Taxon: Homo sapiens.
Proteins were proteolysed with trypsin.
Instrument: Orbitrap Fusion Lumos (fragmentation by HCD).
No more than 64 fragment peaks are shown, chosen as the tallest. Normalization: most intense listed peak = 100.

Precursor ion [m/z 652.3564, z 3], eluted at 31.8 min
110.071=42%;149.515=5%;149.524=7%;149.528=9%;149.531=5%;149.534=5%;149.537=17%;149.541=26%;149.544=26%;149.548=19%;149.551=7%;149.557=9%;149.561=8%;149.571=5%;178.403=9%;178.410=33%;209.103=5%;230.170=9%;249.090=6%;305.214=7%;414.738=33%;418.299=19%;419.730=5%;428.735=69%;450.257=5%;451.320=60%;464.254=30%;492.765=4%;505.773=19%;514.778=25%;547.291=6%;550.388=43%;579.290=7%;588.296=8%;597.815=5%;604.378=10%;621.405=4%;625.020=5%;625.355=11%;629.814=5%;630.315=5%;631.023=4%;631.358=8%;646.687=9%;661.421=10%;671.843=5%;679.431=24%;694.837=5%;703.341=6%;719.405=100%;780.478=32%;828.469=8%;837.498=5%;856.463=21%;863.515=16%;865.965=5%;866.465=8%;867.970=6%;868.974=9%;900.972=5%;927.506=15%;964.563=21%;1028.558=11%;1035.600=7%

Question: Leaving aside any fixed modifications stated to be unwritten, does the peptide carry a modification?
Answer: Yes, a TMTpro tag on the N-terminus, oxidation on M7 and a TMTpro tag on K11.

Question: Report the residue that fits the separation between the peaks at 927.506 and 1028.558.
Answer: A difference of 101.052 is observed; it matches threonine (T), residue mass 101.048.

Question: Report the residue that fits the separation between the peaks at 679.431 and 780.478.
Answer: The observed gap, 101.047, agrees with the residue mass of threonine (T), 101.048.

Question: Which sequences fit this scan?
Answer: (+304.21)-LWDHATM(+15.99)TEVK(+304.21), 0.99

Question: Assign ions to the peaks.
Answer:
immonium H: 110.071
internal-HA: 209.103
internal-TM(+15.99): 249.090
whole tag: 305.214
b1: 418.299
b4-H2O++: 419.730
b4++: 428.735
y1: 451.320
b5++: 464.254
b6-H2O++: 505.773
b6++: 514.778
y2: 550.388
b7-H2O++: 579.290
b7++: 588.296
b2: 604.378
b8-H2O++: 629.814
b8-H2O++ M+1: 630.315
parent-CH4SO+++: 631.023
parent-CH4SO+++ M+1: 631.358
parent-NH3+++: 646.687
y3-H2O: 661.421
y3: 679.431
b9++: 703.341
b3: 719.405
y4: 780.478
a4: 828.469
b4: 856.463
y5-CH4SO: 863.515
b5: 927.506
y6-CH4SO: 964.563
b6: 1028.558
y7-CH4SO: 1035.600

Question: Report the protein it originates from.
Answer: Serine-threonine kinase receptor-associated protein (STRAP, Q9Y3F4), residues 168 to 178.